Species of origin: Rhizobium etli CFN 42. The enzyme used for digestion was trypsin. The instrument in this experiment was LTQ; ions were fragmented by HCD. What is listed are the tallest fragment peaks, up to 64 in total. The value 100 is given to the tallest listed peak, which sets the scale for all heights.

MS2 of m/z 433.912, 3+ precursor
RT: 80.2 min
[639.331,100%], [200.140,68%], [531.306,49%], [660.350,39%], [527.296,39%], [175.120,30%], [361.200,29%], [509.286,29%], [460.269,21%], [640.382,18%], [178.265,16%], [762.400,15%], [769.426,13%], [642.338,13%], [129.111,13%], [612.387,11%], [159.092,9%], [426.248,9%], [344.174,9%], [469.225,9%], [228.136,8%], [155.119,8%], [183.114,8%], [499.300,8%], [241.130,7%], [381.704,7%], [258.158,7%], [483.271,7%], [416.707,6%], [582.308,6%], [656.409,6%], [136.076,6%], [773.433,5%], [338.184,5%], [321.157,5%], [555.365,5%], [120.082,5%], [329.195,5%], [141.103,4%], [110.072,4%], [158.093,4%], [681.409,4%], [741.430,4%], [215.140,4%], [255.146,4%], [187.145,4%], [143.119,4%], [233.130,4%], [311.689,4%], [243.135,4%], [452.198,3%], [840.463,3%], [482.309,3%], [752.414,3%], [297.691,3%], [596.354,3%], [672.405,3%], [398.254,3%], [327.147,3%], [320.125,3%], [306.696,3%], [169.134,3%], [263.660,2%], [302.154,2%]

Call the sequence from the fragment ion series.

With a charge of 3+, the precursor at m/z 433.912 amounts to 1298.714 Da as a neutral molecule.

y fragments, read from the C-terminus, starting with one water and one proton (19.018):
y1 175.120: +156.102 = R
y2 361.200: +186.080 = W
y3 460.269: +99.069 = V
y4 531.306: +71.037 = A
y5 660.350: +129.044 = E
y6 773.433: +113.083 = L/I
Remainder from the last y ion to MH+: 526.29 = an unassigned stretch

b fragments, read from the N-terminus, starting with one proton (1.007):
b2 258.158: +257.151 = a gap (could be E + K, or R + T, in either order)
b4 426.248: +168.090 = a gap (could be A + P, in either order)
b5 527.296: +101.048 = T
b6 640.382: +113.086 = L/I
b7 769.426: +129.044 = E
b8 840.463: +71.037 = A
Remaining mass between the last b ion and MH+ - H2O: 441.25 = an unassigned stretch

Partial sequence: <gap 257.151><gap 168.090>TLEAVWR. L stands for leucine or isoleucine, which have the same mass.

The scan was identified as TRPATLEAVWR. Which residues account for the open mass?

TR weighs 257.149, for the gap of 257.151.
PA weighs 168.090, for the gap of 168.090.
Its calculated mass is 1298.710 Da, and the precursor gives 1298.714.

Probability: 99%
Ions assigned: y1-NH3 at 158.093; imm W at 159.092; y1 at 175.120; int(TL-CO) at 187.145; int(TL) at 215.140; b2-NH3 at 241.130; int(LE) at 243.135; b5-H2O++ at 255.146; b2 at 258.158; b6-H2O++ at 311.689; b3-NH3 at 338.184; y2-NH3 at 344.174; y2 at 361.200; a4 at 398.254; b4 at 426.248; y3 at 460.269; a5 at 499.300; b5-H2O at 509.286; b5 at 527.296; y4 at 531.306; a6 at 612.387; b6 at 640.382; y5-H2O at 642.338; y5 at 660.350; a7 at 741.430; b7 at 769.426; y6 at 773.433; b8 at 840.463
Apparently also in the isolation window: NIGLMYR, 2+, precursor 433.73. Ions: b2 at 228.136; y3 at 469.225; y4 at 582.308; y5 at 639.331; y6 at 752.414